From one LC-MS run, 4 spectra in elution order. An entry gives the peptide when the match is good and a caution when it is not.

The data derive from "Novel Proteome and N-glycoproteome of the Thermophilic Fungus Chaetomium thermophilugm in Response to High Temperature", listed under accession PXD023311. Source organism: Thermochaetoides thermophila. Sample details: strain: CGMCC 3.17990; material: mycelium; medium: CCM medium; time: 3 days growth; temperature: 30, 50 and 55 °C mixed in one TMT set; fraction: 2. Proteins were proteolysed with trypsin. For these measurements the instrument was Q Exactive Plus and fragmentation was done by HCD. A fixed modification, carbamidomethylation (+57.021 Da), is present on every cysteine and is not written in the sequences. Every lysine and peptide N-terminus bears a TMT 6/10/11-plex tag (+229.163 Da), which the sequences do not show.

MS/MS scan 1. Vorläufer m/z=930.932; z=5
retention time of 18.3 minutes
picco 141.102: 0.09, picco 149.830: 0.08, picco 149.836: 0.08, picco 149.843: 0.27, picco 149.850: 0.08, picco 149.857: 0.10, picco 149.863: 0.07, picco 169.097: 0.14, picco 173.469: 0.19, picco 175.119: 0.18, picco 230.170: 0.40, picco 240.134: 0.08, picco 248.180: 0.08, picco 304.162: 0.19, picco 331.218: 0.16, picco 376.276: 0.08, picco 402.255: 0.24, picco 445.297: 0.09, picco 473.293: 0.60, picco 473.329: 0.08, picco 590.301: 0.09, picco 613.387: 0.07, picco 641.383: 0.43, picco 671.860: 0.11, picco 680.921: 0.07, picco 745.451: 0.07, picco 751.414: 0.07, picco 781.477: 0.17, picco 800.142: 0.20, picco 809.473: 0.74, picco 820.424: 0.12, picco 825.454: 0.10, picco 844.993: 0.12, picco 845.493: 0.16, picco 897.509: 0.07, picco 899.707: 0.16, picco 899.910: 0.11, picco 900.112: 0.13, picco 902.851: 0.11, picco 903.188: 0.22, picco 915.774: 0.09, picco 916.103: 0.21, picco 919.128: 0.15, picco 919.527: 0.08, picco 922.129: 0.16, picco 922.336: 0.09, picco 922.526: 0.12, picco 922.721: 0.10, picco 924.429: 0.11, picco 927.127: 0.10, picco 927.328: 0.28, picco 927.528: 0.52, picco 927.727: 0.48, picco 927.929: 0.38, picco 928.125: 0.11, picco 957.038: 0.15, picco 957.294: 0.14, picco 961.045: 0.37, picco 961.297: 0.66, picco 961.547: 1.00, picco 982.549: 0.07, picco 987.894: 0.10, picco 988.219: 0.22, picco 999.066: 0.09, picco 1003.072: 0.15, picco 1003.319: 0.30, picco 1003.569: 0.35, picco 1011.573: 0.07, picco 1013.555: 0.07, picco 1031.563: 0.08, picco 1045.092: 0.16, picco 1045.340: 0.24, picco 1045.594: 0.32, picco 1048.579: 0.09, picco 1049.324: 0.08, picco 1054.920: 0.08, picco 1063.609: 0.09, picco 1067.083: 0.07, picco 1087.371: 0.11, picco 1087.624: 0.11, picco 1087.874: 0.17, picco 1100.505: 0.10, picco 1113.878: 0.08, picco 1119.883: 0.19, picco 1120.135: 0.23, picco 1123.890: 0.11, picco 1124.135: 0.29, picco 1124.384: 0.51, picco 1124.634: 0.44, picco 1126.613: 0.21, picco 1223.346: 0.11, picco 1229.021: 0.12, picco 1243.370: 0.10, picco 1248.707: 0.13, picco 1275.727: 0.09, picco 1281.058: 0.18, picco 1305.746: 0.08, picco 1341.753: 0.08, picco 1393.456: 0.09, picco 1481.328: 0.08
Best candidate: TAAPAPAPPKQEAPASPKPASKPAETPAVTLGNREER with an M+1 precursor
Conf.: 0.85
Competing matches: -
Chemical formula: C194[13C]16H346N52[15N]4O61; Backbone bonds with an ion: 16 of 36; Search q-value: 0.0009; Protein: dihydrolipoyllysine-residue succinyltransferase (CTHT_0048180, G0SAX9); Location: 154-190
Identified fragments: y1 = 175.12, y2 = 304.16, y12^2 = 671.86, y15^2 = 820.42, y19^2 = 1126.61, y19^3 = 751.41, y21^3 = 902.85, y24^2 = 1481.33, y24^3 = 987.89, y25^3 = 1011.57, y29^3 = 1248.71, y30^3 = 1281.06, b1 = 331.22, b2 = 402.26, b3 = 473.29, b5 = 641.38, b7 = 809.47, b9 = 1003.57, b10^2 = 680.92, b13^2 = 844.99, b18^3 = 800.14, a3 = 445.30, a5 = 613.39, a7 = 781.48, precursor-H2O^5 = 927.13, precursor-NH3^5 = 927.33, int(AAP) = 240.13, intact tag = 230.17, b13^2 iso1 = 845.49, y21^3 iso1 = 903.19, precursor-NH3^5 iso1 = 927.53, precursor-NH3^5 iso2 = 927.73, precursor-NH3^5 iso3 = 927.93

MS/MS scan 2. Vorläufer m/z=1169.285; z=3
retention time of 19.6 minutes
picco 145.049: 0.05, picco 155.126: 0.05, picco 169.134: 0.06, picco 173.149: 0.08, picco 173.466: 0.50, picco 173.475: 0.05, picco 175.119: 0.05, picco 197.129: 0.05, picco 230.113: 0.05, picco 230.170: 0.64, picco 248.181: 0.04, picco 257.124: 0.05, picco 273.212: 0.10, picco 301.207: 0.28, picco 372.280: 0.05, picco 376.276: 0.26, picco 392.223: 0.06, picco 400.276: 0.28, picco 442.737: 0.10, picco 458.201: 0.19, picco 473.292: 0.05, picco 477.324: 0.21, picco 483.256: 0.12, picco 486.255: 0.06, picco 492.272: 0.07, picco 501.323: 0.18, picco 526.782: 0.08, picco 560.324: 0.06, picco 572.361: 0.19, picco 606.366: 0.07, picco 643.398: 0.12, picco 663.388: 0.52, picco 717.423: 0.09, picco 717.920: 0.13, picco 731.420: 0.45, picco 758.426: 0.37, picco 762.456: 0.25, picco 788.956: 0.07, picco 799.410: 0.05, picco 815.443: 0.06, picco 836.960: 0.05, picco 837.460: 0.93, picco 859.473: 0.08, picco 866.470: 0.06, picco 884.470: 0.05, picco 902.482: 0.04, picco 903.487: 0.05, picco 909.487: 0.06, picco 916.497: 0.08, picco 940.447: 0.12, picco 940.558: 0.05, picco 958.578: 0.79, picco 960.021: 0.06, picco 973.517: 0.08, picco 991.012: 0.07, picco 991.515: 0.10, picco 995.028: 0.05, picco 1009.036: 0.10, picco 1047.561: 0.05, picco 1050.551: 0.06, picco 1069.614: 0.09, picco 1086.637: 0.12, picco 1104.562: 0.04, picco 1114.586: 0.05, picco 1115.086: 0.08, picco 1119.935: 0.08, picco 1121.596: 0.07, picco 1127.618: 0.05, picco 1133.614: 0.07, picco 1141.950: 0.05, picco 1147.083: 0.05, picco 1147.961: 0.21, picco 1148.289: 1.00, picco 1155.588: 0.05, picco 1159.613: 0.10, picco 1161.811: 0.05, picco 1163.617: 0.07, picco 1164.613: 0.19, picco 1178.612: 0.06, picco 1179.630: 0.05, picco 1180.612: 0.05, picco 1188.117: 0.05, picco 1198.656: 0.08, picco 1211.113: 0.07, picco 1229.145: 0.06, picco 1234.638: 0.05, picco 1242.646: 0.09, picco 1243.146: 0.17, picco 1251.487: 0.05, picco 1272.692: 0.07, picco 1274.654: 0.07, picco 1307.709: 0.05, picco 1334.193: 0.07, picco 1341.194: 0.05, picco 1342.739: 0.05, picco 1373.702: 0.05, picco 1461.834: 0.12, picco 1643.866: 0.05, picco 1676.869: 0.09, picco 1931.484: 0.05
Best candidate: AVTAADTTSGKPN(deam)GSQAM(ox)QQQPVVGETK
Conf.: 0.98
Competing matches: -
Chemical formula: C139[13C]12H252N37[15N]3O52S; Backbone bonds with an ion: 20 of 27; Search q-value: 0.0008; Protein: Uncharacterized protein (CTHT_0011430, G0S0W0); Location: 235-262
Identified fragments: y1 = 376.28, y2 = 477.32, y3 = 606.37, y4 = 663.39, y5 = 762.46, y7 = 958.58, y8 = 1086.64, b1 = 301.21, b2 = 400.28, b3 = 501.32, b4 = 572.36, b5 = 643.40, b6 = 758.43, b7 = 859.47, b9 = 1047.56, b11 = 1461.83, b11^2 = 731.42, b13^2 = 837.46, b15^2 = 909.49, b16^2 = 973.52, b17^2 = 1009.04, y8-NH3 = 1069.61, a1 = 273.21, a2 = 372.28, precursor-CH4SO^3 = 1147.96, precursor-NH3^3 = 1163.62, int(PV-CO) = 169.13, int(PV) = 197.13, int(QQ) = 257.12, intact tag = 230.17

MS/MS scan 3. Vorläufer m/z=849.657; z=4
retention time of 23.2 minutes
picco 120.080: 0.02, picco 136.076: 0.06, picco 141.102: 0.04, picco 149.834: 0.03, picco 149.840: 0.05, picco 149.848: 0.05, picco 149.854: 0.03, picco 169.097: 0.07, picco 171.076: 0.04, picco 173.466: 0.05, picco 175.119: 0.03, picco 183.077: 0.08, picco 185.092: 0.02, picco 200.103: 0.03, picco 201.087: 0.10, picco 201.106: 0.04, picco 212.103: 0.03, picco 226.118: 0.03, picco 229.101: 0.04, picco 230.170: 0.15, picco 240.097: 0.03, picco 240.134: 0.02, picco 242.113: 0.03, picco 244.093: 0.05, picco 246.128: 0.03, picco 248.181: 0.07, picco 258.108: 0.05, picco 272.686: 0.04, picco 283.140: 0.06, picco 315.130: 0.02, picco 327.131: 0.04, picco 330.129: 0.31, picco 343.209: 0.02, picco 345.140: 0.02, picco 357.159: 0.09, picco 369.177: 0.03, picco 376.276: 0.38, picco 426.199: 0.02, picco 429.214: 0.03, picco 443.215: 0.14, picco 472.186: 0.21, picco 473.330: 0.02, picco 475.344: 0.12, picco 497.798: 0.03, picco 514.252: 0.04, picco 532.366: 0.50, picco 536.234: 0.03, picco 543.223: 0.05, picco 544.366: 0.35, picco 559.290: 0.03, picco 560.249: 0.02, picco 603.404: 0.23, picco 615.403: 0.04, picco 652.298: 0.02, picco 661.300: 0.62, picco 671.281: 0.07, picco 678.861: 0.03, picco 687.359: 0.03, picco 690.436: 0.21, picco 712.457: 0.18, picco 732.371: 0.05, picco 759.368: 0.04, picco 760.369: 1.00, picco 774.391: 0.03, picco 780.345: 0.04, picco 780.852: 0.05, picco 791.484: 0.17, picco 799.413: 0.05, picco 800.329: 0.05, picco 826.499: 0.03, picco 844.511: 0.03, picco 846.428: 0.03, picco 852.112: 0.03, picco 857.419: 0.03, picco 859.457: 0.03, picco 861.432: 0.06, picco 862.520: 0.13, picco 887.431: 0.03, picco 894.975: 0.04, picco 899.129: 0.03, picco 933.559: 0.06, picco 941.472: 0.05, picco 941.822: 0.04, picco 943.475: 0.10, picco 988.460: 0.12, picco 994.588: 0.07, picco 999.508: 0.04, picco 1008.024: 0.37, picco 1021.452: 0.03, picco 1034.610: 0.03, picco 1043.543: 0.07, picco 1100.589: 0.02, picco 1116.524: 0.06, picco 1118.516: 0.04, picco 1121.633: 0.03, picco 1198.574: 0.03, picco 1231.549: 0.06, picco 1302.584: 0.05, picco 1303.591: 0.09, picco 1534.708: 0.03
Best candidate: DGSGDVPMQDAQESYTTSSSSTAATSAGVK with an M+2 precursor
Conf.: 0.98
Competing matches: -
Chemical formula: C133[13C]8H227N35[15N]2O57S; Backbone bonds with an ion: 17 of 29; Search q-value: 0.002; Protein: Serine-threonine protein kinase-like protein (CTHT_0071600, G0SFP5); Location: 105-134
Identified fragments: y1 = 376.28, y2 = 475.34, y3 = 532.37, y4 = 603.40, y5 = 690.44, y6 = 791.48, y7 = 862.52, y8 = 933.56, y9 = 1034.61, y10 = 1121.63, b5 = 661.30, b6 = 760.37, b7 = 857.42, b8 = 988.46, b9 = 1116.52, b10 = 1231.55, b11 = 1302.58, y7-H2O = 844.51, a6 = 732.37, int(AQ) = 200.10, int(PM-CO) = 201.11, int(PM) = 229.10, int(QE-H2O) = 240.10, int(QD) = 244.09, int(QE) = 258.11, int(QDA) = 315.13, int(QES-H2O) = 327.13, int(QES) = 345.14, int(PMQ) = 357.16, int(GDVP) = 369.18, int(PMQD) = 472.19, int(PMQDA) = 543.22, int(PMQDAQ) = 671.28, immonium Y = 136.08, intact tag = 230.17, b11 iso1 = 1303.59

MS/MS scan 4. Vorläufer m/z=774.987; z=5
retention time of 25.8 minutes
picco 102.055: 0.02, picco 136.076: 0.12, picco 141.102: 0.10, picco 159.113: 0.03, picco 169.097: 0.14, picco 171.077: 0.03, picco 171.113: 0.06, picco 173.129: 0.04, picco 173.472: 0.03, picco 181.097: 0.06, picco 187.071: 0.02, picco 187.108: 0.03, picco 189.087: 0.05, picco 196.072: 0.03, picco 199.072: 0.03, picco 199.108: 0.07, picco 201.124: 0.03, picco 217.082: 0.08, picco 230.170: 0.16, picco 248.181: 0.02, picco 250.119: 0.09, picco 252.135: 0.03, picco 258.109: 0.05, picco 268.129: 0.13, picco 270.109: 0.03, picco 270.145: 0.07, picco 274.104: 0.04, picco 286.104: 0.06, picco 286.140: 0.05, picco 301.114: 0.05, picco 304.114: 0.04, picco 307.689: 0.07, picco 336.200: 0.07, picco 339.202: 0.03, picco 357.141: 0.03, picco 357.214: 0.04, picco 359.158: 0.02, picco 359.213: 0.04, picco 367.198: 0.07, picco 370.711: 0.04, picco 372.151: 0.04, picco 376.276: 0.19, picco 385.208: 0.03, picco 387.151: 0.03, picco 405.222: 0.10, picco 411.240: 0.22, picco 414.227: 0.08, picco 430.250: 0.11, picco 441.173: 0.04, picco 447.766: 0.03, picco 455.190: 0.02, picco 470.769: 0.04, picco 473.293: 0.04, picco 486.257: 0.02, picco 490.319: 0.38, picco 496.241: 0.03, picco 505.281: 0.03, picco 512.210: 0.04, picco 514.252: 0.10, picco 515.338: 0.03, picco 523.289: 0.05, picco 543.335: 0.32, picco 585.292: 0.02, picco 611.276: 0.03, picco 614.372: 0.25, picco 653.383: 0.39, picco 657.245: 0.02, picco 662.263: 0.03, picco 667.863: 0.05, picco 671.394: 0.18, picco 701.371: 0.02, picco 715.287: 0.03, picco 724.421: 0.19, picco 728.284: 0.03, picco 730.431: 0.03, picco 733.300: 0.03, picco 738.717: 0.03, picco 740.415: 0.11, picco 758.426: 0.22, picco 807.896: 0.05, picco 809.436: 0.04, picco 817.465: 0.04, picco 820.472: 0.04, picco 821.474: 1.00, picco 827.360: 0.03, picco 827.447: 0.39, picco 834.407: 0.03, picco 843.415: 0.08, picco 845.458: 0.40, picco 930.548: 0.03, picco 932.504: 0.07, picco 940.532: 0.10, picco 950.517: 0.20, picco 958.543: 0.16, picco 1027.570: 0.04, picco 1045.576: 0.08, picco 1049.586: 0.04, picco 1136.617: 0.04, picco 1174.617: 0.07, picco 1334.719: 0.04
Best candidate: EAIAGSSISEGTN(deam)GQAVTSDTAADAPTSVEPAYNK with an M+2 precursor
Conf.: 0.80
Competing matches: EAIAGSSISEGTNGQAVTSDTAADAPTSVEPAYNK with an M+3 precursor (prob. 0.05)
Either deamidation, or the instrument picked a heavier isotope.
Protein: Uncharacterized protein (CTHT_0001800, G0RZ59); Location: 466-500
Identified fragments, taking the likeliest candidate: y1 = 376.28, y2 = 490.32, y3 = 653.38, y4 = 724.42, y5 = 821.47, y5^2 = 411.24, y6 = 950.52, y7 = 1049.59, y8 = 1136.62, y10 = 1334.72, y10^2 = 667.86, b1 = 359.21, b2 = 430.25, b3 = 543.34, b4 = 614.37, b5 = 671.39, b6 = 758.43, b7 = 845.46, b8 = 958.54, b9 = 1045.58, b10 = 1174.62, y2-NH3 = 473.29, y6-H2O = 932.50, b6-H2O = 740.42, b7-H2O = 827.45, b8-H2O = 940.53, b9-H2O = 1027.57, a3 = 515.34, a6 = 730.43, a7 = 817.47, a8 = 930.55, int(AP-CO) = 141.10, int(SV-CO) = 159.11, int(AP) = 169.10, int(TS-H2O) = 171.08, int(AV) = 171.11, int(SI-CO) = 173.13, int(PT-H2O) = 181.10, int(EG) = 187.07, int(SV) = 187.11, int(TS) = 189.09, int(SE-H2O) = 199.07, int(PT) = 199.11, int(SI) = 201.12, int(SE) = 217.08, int(APT-H2O) = 252.14, int(AAD) = 258.11, int(PTS-H2O) = 268.13, int(APT) = 270.15, int(SEG) = 274.10, int(TSD-H2O) = 286.10, int(PTS) = 286.14, int(N(deam)GQ) = 301.11, int(TSD) = 304.11, int(DTAA) = 359.16, int(N(deam)GQA) = 372.15, int(PTSV) = 385.21, int(PTSVE) = 514.25, immonium E = 102.06, immonium Y = 136.08, intact tag = 230.17